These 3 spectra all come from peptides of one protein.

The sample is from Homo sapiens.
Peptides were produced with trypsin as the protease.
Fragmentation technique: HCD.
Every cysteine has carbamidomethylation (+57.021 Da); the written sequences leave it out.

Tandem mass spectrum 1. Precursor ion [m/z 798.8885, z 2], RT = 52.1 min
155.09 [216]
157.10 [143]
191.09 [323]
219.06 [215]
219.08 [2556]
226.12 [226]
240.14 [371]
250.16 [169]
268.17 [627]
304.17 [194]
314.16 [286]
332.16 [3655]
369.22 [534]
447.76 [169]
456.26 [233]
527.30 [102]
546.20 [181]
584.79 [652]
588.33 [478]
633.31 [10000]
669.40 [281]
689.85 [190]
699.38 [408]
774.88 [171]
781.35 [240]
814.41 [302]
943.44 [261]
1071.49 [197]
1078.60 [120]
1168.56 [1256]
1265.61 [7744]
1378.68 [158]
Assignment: M[+15.9949]ALPPQEDATASPPR 0.99
Assigned peaks:
369.22: y3
456.26: y4
527.30: y5
699.38: y7
814.41: y8
943.44: y9
1071.49: y10
1168.56: y11
584.79: y11^2
1265.61: y12
633.31: y12^2
1378.68: y13
689.85: y13^2
219.08: b2
332.16: b3
268.17: b3-64
314.16: b3-18
304.17: a3

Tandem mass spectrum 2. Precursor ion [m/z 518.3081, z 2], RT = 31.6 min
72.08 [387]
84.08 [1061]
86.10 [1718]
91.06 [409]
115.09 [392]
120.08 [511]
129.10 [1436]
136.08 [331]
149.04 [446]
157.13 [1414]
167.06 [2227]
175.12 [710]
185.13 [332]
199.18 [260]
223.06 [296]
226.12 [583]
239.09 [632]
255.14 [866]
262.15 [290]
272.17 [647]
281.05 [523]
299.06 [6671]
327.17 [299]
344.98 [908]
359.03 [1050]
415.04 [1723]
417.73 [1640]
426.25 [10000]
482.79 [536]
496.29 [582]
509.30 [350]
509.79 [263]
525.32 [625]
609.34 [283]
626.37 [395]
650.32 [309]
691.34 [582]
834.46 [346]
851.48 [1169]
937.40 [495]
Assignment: ALPQTPRPR 0.99
Assigned peaks:
175.12: y1
272.17: y2
525.32: y4
626.37: y5
851.48: y7
426.25: y7^2
482.79: y8^2
185.13: b2
255.14: y2-17
609.34: y5-17
834.46: y7-17
417.73: y7-17^2
157.13: a2
509.30: precursor-18^2
509.79: precursor-17^2
226.12: internal PQ
327.17: internal PQT
86.10: imm L/I

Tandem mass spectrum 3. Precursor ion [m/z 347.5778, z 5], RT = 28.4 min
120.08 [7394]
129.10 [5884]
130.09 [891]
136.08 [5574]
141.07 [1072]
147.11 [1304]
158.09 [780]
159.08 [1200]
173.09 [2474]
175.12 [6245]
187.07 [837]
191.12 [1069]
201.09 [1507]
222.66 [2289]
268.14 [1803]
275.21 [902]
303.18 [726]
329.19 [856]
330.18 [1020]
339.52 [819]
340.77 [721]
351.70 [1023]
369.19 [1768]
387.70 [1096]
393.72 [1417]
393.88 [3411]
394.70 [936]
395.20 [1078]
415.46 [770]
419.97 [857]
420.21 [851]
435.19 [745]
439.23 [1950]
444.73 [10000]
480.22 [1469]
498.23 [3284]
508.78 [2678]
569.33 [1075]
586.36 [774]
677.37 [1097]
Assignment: GERPDYKGEEELRR 0.99
Assigned peaks:
175.12: y1
222.66: y3^2
351.70: y5^2
444.73: y7^2
508.78: y8^2
339.52: y8^3
393.88: y9^3
187.07: b2
158.09: y1-17
159.08: a2
369.19: internal RPD
498.23: internal ERPD
136.08: imm Y

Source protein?
Serine/arginine repetitive matrix protein 2 (SRRM2, Q9UQ35).